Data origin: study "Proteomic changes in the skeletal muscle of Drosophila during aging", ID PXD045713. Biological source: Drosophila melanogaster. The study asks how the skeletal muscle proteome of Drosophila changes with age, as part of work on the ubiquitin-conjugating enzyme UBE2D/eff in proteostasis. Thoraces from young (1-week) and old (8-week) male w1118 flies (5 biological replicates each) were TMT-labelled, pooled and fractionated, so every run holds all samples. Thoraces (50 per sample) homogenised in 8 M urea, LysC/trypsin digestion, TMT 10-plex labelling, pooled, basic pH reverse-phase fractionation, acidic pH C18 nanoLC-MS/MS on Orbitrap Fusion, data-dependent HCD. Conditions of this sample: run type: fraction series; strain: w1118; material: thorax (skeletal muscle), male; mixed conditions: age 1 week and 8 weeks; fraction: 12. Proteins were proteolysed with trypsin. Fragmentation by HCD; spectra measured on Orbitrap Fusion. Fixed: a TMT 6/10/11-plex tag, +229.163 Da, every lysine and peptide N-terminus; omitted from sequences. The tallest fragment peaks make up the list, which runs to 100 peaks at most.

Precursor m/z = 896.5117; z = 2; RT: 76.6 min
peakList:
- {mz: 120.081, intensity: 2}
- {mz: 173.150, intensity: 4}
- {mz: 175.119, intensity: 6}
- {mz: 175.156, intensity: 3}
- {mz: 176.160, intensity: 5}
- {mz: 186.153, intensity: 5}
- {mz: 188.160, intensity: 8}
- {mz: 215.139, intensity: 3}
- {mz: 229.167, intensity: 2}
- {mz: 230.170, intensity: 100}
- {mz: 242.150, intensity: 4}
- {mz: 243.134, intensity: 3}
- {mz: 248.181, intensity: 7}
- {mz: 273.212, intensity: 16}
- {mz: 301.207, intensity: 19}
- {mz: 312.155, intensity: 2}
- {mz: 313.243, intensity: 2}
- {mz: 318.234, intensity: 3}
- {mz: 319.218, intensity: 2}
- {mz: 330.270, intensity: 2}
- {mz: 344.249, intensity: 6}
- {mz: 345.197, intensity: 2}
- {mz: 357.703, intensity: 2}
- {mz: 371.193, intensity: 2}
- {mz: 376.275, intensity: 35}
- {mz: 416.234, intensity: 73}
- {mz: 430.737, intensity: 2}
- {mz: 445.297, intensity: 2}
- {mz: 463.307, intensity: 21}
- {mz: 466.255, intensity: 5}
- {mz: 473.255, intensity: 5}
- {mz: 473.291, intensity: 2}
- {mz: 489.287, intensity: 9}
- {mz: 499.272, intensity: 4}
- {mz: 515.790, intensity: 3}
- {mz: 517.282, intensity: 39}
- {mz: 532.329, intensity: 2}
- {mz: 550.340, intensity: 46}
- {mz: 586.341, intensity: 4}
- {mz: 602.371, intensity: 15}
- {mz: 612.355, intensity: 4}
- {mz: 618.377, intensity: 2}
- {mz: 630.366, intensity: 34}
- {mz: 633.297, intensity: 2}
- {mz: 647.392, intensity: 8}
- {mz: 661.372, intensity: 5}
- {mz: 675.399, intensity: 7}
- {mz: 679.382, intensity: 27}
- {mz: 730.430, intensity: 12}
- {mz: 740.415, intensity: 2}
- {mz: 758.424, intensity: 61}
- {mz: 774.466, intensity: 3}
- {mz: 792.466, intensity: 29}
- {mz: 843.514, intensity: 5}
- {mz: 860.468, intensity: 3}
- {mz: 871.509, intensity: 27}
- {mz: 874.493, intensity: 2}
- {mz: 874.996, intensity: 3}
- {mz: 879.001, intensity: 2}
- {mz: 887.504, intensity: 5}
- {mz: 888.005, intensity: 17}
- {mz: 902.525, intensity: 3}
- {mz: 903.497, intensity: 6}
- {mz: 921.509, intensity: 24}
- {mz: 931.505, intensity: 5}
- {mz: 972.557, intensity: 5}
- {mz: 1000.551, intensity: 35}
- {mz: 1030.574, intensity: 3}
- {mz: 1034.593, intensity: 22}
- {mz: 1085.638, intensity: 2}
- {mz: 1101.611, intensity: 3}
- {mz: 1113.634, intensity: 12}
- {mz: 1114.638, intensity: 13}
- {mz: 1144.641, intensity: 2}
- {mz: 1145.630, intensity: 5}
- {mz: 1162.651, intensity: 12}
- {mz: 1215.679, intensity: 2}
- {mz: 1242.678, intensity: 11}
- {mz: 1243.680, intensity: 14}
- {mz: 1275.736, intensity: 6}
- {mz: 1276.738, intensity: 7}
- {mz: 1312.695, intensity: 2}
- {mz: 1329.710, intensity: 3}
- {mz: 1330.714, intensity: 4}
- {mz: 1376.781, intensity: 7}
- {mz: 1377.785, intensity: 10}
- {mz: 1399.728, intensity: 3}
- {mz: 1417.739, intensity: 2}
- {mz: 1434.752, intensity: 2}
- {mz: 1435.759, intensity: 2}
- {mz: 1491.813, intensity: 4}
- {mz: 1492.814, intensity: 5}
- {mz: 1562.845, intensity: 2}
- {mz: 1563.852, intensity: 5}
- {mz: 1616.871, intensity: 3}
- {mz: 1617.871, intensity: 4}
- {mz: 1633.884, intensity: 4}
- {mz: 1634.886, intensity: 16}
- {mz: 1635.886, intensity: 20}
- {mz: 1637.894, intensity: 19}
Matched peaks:
int TL	215.14
whole tag	230.17
int LQ	242.15
int LE	243.13
a1	273.21
b1	301.21
int QLE	371.19
y1	376.28
b2	416.23
y2-H2O	445.30
y2	463.31
a3	489.29
b3-H2O	499.27
b3	517.28
y3-H2O	532.33
y3	550.34
a4	602.37
b4-H2O	612.36
b4	630.37
y4-H2O	661.37
y4	679.38
a5	730.43
b5-H2O	740.42
b5	758.42
y5	792.47
a6	843.51
b6	871.51
precursor-H2O^2	887.50
y6-H2O	903.50
y6	921.51
a7	972.56
b7	1000.55
y7	1034.59
a8	1085.64
b8	1113.63
b8 13C	1114.64
y8-H2O	1144.64
y8-NH3	1145.63
y8	1162.65
b9	1242.68
b9 13C	1243.68
y9	1275.74
y9 13C	1276.74
b10	1329.71
b10 13C	1330.71
y10	1376.78
y10 13C	1377.79
y11	1491.81
y11 13C	1492.81
Candidates, best first:
- ADTLQLELESSK (confidence 99%)
Modified residues: only the fixed ones; Molecular formula: C72[13C]8H136N16[15N]2O27; Calculated mass: 1791.0031 Da; Precursor error: +3.2 ppm; Intensity explained: 77%; Bond coverage: 11 of 11; Source protein: Dynactin subunit 1 (DCTN1-p150, P13496); Position in protein: 330-341; Taxon: Drosophila melanogaster; Neutral mass: 1791.009 Da